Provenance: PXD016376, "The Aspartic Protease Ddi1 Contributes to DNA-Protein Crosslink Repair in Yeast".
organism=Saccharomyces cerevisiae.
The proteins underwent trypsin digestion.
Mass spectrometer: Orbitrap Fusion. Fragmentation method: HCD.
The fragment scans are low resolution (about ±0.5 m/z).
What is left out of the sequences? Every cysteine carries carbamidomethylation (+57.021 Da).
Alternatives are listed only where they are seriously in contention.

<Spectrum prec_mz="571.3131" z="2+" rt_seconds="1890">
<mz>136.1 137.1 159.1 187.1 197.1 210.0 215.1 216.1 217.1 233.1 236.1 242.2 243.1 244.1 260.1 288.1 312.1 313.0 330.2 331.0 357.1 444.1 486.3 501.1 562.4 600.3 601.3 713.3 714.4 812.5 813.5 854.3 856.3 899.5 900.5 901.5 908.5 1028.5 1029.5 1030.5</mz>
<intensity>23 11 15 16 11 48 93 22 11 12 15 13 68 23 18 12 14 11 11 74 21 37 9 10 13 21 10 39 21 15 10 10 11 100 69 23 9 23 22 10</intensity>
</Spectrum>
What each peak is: 357.1 -> y3; 486.3 -> y4; 600.3 -> y5; 713.3 -> y6; 812.5 -> y7; 899.5 -> y8; 1028.5 -> y9; 243.1 -> b2; 330.2 -> b3; 312.1 -> b3-H2O; 215.1 -> a2; 562.4 -> prec-H2O++; 601.3 -> y5 iso1; 714.4 -> y6 iso1; 813.5 -> y7 iso1; 900.5 -> y8 iso1
Proposed peptide: IESVLNETTK[+8.0142]
Probability correct: 99%
Runners-up: nothing close
Modifications: a heavy SILAC label on K10
Theoretical neutral mass: 1140.6118 Da
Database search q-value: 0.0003
Residues whose order the peaks leave open: T8-K10